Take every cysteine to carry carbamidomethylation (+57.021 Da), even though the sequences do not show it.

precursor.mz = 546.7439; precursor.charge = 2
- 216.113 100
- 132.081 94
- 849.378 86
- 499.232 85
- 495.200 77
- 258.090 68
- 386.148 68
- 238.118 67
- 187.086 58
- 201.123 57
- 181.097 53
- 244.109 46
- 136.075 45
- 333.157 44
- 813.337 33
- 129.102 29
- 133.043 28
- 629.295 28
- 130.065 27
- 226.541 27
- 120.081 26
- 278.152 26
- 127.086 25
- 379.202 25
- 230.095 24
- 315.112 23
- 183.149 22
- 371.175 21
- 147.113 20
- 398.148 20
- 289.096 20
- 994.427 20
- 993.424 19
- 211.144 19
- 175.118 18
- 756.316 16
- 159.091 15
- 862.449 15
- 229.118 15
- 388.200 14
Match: GWGYSYTMK
Confidence in the match: high
Modifications: none; Elemental formula: C51H69N11O14S; Calculated monoisotopic mass: 1091.4746 Da; Precursor error: -1.3 ppm; Share of listed intensity explained: 28%; Bonds covered: 5 of 8; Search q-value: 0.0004; Peptide ends: one end was not made by the enzyme; Order taken from the database: G1-W2, G3-Y4, S5-Y6
Fragment matches: y1-H2O (129.102); immonium Y (136.075); y1 (147.113); immonium W (159.091); a2 (216.113); b2 (244.109); y2 (278.152); y3 (379.202); y5 (629.295); y7 (849.378)

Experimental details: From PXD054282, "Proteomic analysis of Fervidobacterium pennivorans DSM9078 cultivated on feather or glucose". Source organism: Fervidobacterium pennivorans DSM 9078. Experimental condition: strain: DSM 9078; genome: CP003260. The proteins underwent trypsin digestion. Data acquired on Orbitrap Exploris 480.